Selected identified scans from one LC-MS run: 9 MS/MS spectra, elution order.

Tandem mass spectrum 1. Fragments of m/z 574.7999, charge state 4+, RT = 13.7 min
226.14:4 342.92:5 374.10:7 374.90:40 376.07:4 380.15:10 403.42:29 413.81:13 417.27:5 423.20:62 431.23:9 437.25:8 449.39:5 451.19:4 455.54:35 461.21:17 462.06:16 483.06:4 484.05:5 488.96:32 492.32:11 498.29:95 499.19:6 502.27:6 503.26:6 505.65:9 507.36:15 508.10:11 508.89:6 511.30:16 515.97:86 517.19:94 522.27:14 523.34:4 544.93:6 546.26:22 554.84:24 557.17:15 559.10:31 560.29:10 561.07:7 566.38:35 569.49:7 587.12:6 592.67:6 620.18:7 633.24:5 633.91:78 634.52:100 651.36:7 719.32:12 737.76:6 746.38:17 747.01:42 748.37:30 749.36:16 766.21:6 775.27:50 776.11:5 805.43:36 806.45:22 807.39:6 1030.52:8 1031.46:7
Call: [TMT6plex]-K[TMT6plex]PTHSQEPQGPEAM[Oxidation]ER
Posterior probability: 99%
Alternative assignments: -
Chemical formula: C91[13C]8H160N26[15N]2O32S; Bond coverage: 10 of 15; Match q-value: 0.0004; Precursor neutral mass: 2295.170 Da
Peak labels: 498.29 (b9(3+)), 517.19 (b10(3+)), 515.97 (y9(2+)), 633.91 (b7(2+)), 775.27 (b10(2+)), 374.90 (y6(2+)), 805.43 (y7), 455.54 (b8(3+)), 748.37 (y6), 403.42 (y7(2+)), 806.45 (y7 isotope), 746.38 (b9(2+)), 749.36 (y6 isotope), 522.27 (y4), 505.65 (b5(2+)), 1030.52 (y9), 569.49 (b6(2+)), 651.36 (y5), 633.24 (y5-18), 342.92 (b2(2+)), 523.34 (y4 isotope), 226.14 (y3(2+)), 451.19 (y3)

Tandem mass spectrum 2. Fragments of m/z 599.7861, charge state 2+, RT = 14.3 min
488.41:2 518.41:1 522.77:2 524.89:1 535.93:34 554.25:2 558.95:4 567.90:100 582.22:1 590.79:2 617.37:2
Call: [TMT6plex]-EEEM[Oxidation]M[Oxidation]IR
Posterior probability: 90%
Alternative assignments: -
Chemical formula: C45[13C]4H84N11[15N]O18S2; Bond coverage: 0 of 6; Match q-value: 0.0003; Precursor neutral mass: 1197.558 Da
Peak labels: 590.79 (prec-18(2+))

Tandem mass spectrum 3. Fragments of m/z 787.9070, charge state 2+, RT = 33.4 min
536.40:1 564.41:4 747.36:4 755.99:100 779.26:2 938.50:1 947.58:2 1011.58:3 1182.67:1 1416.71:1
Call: [TMT6plex]-YGNPNYGGM[Oxidation]K[TMT6plex]
Posterior probability: 90%
Alternative assignments: -
Chemical formula: C64[13C]8H109N15[15N]2O20S; Bond coverage: 2 of 9; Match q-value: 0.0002; Precursor neutral mass: 1573.799 Da
Peak labels: 747.36 (a5), 564.41 (b3), 1011.58 (y7), 938.50 (b6), 536.40 (a3)

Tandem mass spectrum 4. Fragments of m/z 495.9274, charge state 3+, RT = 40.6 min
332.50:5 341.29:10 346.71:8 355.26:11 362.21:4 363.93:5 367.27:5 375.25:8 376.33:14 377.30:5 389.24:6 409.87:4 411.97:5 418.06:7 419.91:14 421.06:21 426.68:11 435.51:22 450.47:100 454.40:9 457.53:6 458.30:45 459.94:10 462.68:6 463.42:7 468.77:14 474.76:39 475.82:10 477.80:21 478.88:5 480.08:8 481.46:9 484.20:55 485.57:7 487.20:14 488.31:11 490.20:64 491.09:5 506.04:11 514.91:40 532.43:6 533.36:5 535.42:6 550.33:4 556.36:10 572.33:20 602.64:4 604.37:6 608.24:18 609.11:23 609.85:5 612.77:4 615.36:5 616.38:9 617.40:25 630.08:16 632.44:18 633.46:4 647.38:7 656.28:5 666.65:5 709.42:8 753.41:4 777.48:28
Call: [TMT6plex]-LDNHC[Carbamidomethyl]ELLSR
Posterior probability: 99%
Alternative assignments: -
Chemical formula: C59[13C]4H105N18[15N]O20S; Bond coverage: 5 of 9; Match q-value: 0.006; Precursor neutral mass: 1484.760 Da
Peak labels: 490.20 (prec-18(3+)), 458.30 (b2), 514.91 (y8(2+)), 777.48 (y6), 617.40 (y5), 435.51 (b5(2+)), 572.33 (b3 or y9(2+)), 488.31 (y4), 355.26 (b4(2+)), 556.36 (b7(2+)), 709.42 (b4), 375.25 (y3), 389.24 (y6(2+))

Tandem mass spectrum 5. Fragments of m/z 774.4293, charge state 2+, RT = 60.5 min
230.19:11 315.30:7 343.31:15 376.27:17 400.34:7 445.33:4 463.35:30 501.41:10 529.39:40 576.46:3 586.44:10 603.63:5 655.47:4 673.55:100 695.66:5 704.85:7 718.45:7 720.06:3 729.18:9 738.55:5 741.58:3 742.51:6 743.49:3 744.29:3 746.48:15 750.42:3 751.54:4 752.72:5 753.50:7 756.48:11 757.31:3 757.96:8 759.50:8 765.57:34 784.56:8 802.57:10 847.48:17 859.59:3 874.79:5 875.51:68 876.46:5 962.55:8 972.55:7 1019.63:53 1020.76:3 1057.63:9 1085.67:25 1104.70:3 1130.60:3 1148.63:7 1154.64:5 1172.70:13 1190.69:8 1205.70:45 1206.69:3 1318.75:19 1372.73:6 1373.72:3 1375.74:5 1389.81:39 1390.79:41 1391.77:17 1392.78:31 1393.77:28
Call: [TMT6plex]-LGEGC[Carbamidomethyl]EPISK[TMT6plex]
Posterior probability: 99%
Alternative assignments: -
Chemical formula: C61[13C]8H116N14[15N]2O21S; Bond coverage: 9 of 9; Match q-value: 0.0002; Precursor neutral mass: 1546.844 Da
Peak labels: 673.55 (y4), 875.51 (b6), 1019.63 (y7), 1205.70 (y9), 529.39 (b3), 765.57 (prec-18(2+)), 463.35 (y2), 1085.67 (b8), 376.27 (y1), 847.48 (a6), 343.31 (b1), 746.48 (b5), 1172.70 (b9), 501.41 (a3), 586.44 (b4), 802.57 (y5), 1057.63 (a8), 784.56 (y5-18), 962.55 (y6), 718.45 (a5), 1148.63 (y8), 400.34 (b2), 315.30 (a1), 972.55 (b7), 1154.64 (b9-18), 876.46 (b6 isotope), 603.63 (y9(2+)), 655.47 (y4-18), 445.33 (y2-18), 576.46 (y3), 1206.69 (y9 isotope), 1020.76 (y7 isotope), 1130.60 (y8-18)

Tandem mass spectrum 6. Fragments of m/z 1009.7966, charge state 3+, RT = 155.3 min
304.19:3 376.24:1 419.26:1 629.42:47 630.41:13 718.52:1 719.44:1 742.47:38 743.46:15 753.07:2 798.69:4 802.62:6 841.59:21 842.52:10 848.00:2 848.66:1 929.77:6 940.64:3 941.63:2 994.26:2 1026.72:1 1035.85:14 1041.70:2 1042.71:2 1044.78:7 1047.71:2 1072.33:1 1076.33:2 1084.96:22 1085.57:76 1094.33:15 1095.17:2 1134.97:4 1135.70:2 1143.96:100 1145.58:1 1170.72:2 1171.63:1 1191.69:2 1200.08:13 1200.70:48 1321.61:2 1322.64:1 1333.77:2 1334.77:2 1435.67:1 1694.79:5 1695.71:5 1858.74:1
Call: [TMT6plex]-DPNYDDDQENC[Carbamidomethyl]VYETVVLPLDER
Posterior probability: 99%
Alternative assignments: -
Chemical formula: C126[13C]4H196N31[15N]O49S; Bond coverage: 13 of 22; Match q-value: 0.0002; Precursor neutral mass: 3026.368 Da
Peak labels: 1143.96 (b17(2+)), 629.42 (y5), 742.47 (y6), 1084.96 (b16-18(2+)), 841.59 (y7), 1094.33 (b16(2+)), 743.46 (y6 isotope), 1035.85 (b15-18(2+) or b15-17(2+)), 1200.08 (b18(2+)), 630.41 (y5 isotope), 842.52 (y7 isotope), 1044.78 (b15(2+)), 929.77 (b13(2+)), 1695.71 (b12 isotope), 1694.79 (b12), 798.69 (b11(2+)), 940.64 (y8), 304.19 (y2), 1041.70 (y9), 1333.77 (y11), 848.00 (b12(2+)), 1042.71 (y9 isotope), 941.63 (y8 isotope), 1321.61 (b9), 1170.72 (y10), 1322.64 (b9 isotope), 1171.63 (y10 isotope), 719.44 (b4), 419.26 (y3), 1435.67 (b10)

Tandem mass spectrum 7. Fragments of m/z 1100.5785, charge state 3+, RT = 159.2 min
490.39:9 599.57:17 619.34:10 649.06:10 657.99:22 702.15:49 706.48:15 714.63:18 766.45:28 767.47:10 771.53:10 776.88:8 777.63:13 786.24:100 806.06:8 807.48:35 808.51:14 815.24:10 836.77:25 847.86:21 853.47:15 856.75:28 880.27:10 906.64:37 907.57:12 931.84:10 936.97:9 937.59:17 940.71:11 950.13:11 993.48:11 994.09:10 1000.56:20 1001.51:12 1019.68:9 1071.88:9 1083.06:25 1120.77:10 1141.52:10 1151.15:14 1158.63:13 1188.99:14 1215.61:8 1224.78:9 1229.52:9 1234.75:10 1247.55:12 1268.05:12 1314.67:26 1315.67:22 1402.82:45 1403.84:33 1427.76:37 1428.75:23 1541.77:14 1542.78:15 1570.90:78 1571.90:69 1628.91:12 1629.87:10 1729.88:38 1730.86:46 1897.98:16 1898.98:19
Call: [TMT6plex]-SSSAGFSFGTGVINSTPAPANTIVTSENK[TMT6plex]
Posterior probability: 99%
Alternative assignments: -
Chemical formula: C138[13C]8H233N35[15N]2O49; Bond coverage: 18 of 28; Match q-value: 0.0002; Precursor neutral mass: 3298.714 Da
Peak labels: 786.24 (y13(2+)), 1570.90 (y13), 1571.90 (y13 isotope), 702.15 (y11(2+)), 1730.86 (b16 isotope), 1402.82 (y11), 1729.88 (b16), 906.64 (y6), 1427.76 (b13), 807.48 (y5), 1403.84 (y11 isotope), 766.45 (b6), 1314.67 (b12), 836.77 (y14(2+)), 1428.75 (b13 isotope), 657.99 (b12(2+)), 1315.67 (b12 isotope), 1000.56 (b8), 1898.98 (b18 isotope), 1897.98 (b18), 853.47 (b7), 706.48 (y4), 1542.78 (b14 isotope), 808.51 (y5 isotope), 1541.77 (b14), 1158.63 (b10), 1628.91 (b15), 1268.05 (y23(2+)), 907.57 (y6 isotope), 1001.51 (b8 isotope), 940.71 (b18-18(2+)), 993.48 (y17(2+)), 880.27 (y15(2+)), 1120.77 (y8), 767.47 (b6 isotope), 1234.75 (y9), 771.53 (b14(2+)), 815.24 (b15(2+)), 1629.87 (b15 isotope), 619.34 (b5 or y3), 1019.68 (y7), 936.97 (y16(2+)), 490.39 (y2), 1071.88 (y19(2+)), 806.06 (b15-18(2+)), 1215.61 (b11)

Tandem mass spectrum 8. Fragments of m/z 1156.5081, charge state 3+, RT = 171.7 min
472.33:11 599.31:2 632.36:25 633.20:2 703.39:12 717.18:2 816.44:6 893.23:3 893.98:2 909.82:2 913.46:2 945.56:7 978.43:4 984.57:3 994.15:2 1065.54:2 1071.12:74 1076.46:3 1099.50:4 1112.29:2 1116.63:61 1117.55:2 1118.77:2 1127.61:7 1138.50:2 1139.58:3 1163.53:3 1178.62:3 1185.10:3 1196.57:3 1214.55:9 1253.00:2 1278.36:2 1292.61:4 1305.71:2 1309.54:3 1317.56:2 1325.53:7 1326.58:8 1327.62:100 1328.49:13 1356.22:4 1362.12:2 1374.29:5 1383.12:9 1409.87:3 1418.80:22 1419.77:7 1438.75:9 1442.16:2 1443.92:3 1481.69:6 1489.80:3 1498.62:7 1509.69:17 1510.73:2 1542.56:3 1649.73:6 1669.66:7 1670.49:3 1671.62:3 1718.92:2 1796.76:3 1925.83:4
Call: [Acetyl]-ADGNEDLRADDLPGPAFESYESMELAC[Carbamidomethyl]PAER
Posterior probability: 99%
Alternative assignments: -
Chemical formula: C145H219N39O56S2; Bond coverage: 17 of 30; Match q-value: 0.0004; Precursor neutral mass: 3466.502 Da
Peak labels: 1327.62 (b12), 1071.12 (y19(2+)), 632.36 (y5), 1418.80 (b26(2+)), 1328.49 (b12 isotope), 703.39 (y6), 472.33 (y4), 1214.55 (b11), 1383.12 (b25(2+)), 1438.75 (y12-17), 1326.58 (b24(2+)), 1127.61 (y20(2+)), 1498.62 (b27(2+)), 1481.69 (b14), 816.44 (y7), 1649.73 (b16), 1374.29 (b25-18(2+)), 1925.83 (b18), 1356.22 (y24(2+)), 1292.61 (y11), 1099.50 (b10), 1796.76 (b17), 984.57 (b9), 1185.10 (y21(2+)), 1489.80 (b27-18(2+)), 1076.46 (y9), 1542.56 (y13), 1671.62 (y14), 1309.54 (b12-18), 1163.53 (y10), 1317.56 (b24-18(2+)), 1278.36 (y23(2+)), 994.15 (y17(2+)), 633.20 (y5 isotope), 913.46 (b8)

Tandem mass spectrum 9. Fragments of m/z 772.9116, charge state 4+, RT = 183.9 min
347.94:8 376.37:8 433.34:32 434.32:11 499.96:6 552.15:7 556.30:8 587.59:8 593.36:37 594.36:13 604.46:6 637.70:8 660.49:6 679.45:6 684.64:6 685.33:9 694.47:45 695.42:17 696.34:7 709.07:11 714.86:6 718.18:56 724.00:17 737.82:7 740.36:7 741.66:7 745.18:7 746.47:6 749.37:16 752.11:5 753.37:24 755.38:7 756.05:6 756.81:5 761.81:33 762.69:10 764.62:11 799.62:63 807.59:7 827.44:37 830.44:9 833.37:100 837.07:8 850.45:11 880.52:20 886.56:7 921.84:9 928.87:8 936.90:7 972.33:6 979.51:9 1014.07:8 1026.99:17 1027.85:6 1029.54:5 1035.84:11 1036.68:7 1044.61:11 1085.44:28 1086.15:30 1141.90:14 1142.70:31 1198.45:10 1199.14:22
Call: [TMT6plex]-C[Carbamidomethyl]SNEAVLVATFHPTDPTVLITC[Carbamidomethyl]GK[TMT6plex]
Posterior probability: 90%
Alternative assignments: -
Chemical formula: C130[13C]8H224N32[15N]2O41S2; Bond coverage: 7 of 23; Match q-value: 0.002; Precursor neutral mass: 3087.617 Da
Peak labels: 694.47 (y4), 593.36 (y3), 433.34 (y2), 1085.44 (b18(2+) or b8-17), 695.42 (y4 isotope), 1141.90 (b19(2+)), 594.36 (y3 isotope), 434.32 (y2 isotope), 1035.84 (b17(2+)), 1198.45 (b20(2+)), 376.37 (y1), 587.59 (b9(2+)), 347.94 (y4(2+)), 807.59 (y5)

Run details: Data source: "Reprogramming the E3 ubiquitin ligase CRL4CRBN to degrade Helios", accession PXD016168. This sample is of Homo sapiens origin. Sample conditions: run type: fraction series; strain: Jurkat; material: cells; health: T-cell acute lymphoblastic leukemia cell line; time: 4 hours; tmt channels: vehicle (DMSO) x3, ALV1 1 µM, ALV2 1 µM; fraction: 23. Protein digestion was performed with trypsin. Mass spectrometer Orbitrap Fusion Lumos, fragmentation CID. MS2 resolution: low (0.5 m/z tolerance).